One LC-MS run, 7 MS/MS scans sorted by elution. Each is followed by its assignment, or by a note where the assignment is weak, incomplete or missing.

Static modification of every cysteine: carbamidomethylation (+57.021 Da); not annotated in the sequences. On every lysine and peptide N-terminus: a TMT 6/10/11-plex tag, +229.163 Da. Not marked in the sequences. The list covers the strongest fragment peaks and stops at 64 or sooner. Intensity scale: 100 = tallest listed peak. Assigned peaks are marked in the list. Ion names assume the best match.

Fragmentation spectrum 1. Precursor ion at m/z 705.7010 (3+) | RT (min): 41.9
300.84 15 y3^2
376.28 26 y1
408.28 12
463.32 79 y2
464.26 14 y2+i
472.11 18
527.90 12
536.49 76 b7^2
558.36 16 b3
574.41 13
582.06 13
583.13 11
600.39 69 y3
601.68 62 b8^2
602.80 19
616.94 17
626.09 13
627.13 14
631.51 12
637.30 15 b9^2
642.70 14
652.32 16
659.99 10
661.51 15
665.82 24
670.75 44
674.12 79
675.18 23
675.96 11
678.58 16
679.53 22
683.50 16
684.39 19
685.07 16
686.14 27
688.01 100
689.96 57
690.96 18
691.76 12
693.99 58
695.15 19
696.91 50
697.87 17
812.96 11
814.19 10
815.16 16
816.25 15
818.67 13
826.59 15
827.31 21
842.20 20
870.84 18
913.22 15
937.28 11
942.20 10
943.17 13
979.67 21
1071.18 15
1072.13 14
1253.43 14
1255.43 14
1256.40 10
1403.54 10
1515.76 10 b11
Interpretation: AQEQQ(deam)QQMAELHSK (0.45); else AQEQQQ(deam)QMAELHSK (0.30); else AQEQQQQ(deam)MAELHSK (0.15); else AQEQ(deam)QQQMAELHSK (0.05)
Positional isomers that this scan does not fully resolve.

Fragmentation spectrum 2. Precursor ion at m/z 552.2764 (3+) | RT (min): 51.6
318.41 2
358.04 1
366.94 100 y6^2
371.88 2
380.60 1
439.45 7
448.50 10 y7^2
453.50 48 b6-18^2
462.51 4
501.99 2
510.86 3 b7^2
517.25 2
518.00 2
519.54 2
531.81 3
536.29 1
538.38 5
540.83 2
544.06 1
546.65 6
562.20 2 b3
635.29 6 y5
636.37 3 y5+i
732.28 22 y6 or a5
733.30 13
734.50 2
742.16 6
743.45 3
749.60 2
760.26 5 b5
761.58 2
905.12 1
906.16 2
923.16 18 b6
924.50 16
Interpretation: CGDPTYPPYVTR (0.90)
Formula: C71[13C]4H112N17[15N]O22S | Explained intensity: 71% | Peptide ends: one end was not made by the enzyme

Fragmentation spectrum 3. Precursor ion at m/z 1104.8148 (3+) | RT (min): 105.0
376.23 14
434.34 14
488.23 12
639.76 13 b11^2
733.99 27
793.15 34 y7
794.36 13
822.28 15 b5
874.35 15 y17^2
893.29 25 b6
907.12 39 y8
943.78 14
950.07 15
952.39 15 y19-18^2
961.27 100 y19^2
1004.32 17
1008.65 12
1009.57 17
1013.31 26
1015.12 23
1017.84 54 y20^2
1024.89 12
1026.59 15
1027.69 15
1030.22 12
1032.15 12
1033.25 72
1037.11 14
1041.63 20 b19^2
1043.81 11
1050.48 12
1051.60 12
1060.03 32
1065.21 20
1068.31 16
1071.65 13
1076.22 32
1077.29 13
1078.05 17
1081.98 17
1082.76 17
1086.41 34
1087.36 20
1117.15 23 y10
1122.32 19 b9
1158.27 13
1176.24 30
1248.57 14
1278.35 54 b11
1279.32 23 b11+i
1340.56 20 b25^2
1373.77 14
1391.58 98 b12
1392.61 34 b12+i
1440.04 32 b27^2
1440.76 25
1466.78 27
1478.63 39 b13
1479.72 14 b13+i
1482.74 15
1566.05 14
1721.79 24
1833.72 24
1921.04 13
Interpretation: TSMICAGGDGVISSCN(-nh3)GDSGGPLNCQASDGR (0.35); else none of these (0.65)

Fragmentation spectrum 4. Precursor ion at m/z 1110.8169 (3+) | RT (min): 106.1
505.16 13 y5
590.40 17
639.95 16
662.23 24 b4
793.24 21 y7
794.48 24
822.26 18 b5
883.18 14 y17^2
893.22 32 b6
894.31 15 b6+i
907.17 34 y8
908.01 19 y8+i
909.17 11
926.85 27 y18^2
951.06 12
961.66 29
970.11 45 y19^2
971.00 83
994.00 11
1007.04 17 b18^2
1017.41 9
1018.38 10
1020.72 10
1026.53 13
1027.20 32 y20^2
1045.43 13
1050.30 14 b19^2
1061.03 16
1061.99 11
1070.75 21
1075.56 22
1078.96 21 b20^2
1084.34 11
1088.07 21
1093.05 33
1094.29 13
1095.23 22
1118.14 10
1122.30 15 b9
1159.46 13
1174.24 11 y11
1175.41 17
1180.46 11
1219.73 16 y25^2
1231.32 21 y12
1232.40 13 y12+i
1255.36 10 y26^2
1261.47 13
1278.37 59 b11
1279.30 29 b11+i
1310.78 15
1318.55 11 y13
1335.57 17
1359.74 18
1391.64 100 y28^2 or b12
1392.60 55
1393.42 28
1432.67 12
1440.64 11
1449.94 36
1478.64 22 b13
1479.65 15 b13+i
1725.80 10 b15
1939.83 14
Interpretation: TSMICAGGDGVISSCN(deam)GDSGGPLNCQASDGR (0.90)
Formula: C126[13C]4H213N40[15N]O53S4 | Explained intensity: 49% | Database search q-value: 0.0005

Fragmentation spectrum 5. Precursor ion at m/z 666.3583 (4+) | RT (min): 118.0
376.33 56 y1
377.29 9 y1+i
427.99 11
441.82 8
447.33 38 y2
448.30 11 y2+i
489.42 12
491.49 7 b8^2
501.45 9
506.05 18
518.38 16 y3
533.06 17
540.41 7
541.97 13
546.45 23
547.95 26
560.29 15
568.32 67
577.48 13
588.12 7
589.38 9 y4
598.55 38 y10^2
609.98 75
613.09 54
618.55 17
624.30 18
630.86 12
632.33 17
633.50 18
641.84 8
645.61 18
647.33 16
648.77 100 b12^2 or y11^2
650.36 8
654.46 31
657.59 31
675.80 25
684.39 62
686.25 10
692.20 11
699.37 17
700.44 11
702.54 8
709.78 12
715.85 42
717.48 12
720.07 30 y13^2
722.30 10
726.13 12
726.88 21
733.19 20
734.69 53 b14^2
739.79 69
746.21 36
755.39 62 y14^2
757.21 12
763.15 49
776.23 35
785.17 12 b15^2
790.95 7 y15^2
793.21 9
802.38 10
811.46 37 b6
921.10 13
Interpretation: QADVPAAVTAAAATTPAAEDAAAK and a sodium ion in place of a proton (+21.982 Da), position not fixed by the fragments (0.90)

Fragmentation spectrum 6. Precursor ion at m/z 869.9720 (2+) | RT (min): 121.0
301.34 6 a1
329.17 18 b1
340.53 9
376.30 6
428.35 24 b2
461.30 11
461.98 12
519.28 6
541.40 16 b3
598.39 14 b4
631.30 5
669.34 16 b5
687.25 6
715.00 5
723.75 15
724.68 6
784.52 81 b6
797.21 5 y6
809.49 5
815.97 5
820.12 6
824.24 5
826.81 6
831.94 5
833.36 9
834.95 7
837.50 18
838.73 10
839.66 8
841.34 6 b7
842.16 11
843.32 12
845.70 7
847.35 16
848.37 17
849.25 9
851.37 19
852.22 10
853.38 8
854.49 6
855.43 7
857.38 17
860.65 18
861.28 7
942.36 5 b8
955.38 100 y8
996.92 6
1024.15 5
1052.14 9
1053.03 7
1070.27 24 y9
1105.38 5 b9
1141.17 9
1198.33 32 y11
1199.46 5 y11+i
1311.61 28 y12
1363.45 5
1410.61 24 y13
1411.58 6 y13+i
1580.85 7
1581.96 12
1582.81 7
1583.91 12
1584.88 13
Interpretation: VVLGAN(deam)GTYSCLVR (0.99)
Formula: C73[13C]4H128N19[15N]O23S | Explained intensity: 50% | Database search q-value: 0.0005

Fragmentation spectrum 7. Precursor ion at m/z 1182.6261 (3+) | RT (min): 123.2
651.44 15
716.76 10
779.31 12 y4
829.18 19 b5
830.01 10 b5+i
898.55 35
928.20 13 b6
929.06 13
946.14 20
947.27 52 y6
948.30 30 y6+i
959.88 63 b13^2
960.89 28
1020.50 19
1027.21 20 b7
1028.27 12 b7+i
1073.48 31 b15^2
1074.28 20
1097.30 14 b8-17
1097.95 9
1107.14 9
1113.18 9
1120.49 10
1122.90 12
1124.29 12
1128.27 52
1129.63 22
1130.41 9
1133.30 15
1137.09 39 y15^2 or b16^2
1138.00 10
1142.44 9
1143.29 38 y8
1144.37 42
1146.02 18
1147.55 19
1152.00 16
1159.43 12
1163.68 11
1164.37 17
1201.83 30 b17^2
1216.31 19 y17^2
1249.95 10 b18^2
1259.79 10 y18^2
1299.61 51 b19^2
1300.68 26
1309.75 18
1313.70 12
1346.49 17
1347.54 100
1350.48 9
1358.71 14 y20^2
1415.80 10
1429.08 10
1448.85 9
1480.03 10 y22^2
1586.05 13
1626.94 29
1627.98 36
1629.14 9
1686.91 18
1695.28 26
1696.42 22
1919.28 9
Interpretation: NNEELVVSASCKEPEQEPVPAQFQK with an M+1 precursor (0.98)
Formula: C146[13C]12H253N36[15N]3O50S | Explained intensity: 37% | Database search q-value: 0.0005

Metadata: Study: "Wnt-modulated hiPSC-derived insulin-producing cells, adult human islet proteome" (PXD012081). In terms of species, the sample is from Homo sapiens. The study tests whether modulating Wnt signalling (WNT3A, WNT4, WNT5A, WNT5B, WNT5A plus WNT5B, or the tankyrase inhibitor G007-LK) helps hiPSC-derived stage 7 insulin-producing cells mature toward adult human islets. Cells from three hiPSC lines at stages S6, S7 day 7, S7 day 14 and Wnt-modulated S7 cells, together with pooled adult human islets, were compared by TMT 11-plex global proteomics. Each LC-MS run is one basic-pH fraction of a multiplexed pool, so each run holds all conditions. Experimental condition: run type: fraction series; material: hiPSC-derived pancreatic endocrine cells and adult pancreatic islets (mixed in TMT pool); extract: basic pH reversed-phase peptide fraction. Protein digestion was performed with trypsin. The instrument in this experiment was Orbitrap Fusion; ions were fragmented by CID. MS2 resolution: low (0.5 m/z tolerance).